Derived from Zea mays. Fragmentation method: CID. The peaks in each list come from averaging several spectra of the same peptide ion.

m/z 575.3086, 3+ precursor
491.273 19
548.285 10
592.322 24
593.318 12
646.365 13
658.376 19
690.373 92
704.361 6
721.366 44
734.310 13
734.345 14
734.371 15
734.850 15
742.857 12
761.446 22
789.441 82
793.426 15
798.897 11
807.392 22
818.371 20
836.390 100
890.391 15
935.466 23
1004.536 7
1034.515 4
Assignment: KVSLFDVVDETSVSAK (strong, 90%)
PTMs: none
Molecular formula: C76H126N18O27
Theoretical neutral mass: 1722.9040 Da
Explained intensity: 70%
Backbone bonds with an ion: 6 of 15
Marked peaks: [(491.27, "y5+"), (592.32, "y6+"), (593.32, "y6+ M+1"), (690.37, "b6+"), (721.37, "y7+"), (761.45, "a7+"), (789.44, "b7+"), (818.37, "y8-H2O+"), (836.39, "y8+"), (935.47, "y9+"), (1034.52, "y10+")]